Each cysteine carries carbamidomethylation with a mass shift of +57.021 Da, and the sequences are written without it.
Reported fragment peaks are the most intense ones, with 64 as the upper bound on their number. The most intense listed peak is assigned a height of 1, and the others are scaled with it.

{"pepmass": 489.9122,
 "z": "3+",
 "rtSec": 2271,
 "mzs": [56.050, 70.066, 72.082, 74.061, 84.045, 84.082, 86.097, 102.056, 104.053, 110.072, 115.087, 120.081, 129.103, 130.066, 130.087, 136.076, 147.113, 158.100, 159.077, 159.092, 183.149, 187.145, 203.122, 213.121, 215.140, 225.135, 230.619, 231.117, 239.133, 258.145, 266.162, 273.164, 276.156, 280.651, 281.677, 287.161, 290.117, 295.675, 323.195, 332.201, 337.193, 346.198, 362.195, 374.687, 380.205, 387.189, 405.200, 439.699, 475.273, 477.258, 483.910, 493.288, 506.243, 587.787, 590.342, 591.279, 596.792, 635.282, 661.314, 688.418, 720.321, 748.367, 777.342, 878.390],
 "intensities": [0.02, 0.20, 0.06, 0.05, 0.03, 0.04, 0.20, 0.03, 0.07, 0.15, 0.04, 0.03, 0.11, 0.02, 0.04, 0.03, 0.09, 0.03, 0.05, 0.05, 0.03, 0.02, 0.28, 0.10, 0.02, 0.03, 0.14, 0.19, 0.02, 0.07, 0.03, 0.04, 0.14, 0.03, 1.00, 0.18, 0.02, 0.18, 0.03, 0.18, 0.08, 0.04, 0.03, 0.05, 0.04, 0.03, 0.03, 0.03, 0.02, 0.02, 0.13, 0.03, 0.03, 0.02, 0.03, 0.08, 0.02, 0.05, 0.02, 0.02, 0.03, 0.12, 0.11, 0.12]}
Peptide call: HKNPLTGEWEEK
Match probability: 99%
Modified residues: none; Formula: C65H98N18O21; Calculated mass: 1466.7154 Da; Matched intensity: 52%; Protein: Calnexin (CNE1, J9VLH0); Position in protein: 178-189; Taxon: Cryptococcus neoformans; Measured neutral mass: 1466.715 Da; Stretches of unproven order: H1-K2
Explained peaks: P immonium at 70.07, y1 2+ at 74.06, E-H2O immonium at 84.05, K-NH3 immonium at 84.08, L/I immonium at 86.10, E immonium at 102.06, H immonium at 110.07, y1-H2O at 129.10, y1-NH3 at 130.09, y1 at 147.11, internal TG at 159.08, W immonium at 159.09, internal LT-CO at 187.15, internal LT at 215.14, b4-NH3 2+ at 230.62, b4 2+ at 239.13, y2-H2O at 258.15, b2 at 266.16, y2 at 276.16, b5-NH3 2+ at 287.16, b5 2+ at 295.68, b6-H2O 2+ at 337.19, b6 2+ at 346.20, b3-H2O at 362.20, b3 at 380.21, y3-H2O at 387.19, y3 at 405.20, y7 2+ at 439.70, b4 at 477.26, prec-H2O 3+ at 483.91, b10-H2O 2+ at 587.79, b5 at 590.34, y4 at 591.28, b10 2+ at 596.79, b11 2+ at 661.31, y5 at 720.32, y6 at 777.34, y7 at 878.39

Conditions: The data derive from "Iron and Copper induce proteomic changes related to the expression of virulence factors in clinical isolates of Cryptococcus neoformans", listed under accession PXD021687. The origin of the sample is Cryptococcus neoformans VNI. The digest was prepared with trypsin. Acquired on Q Exactive HF.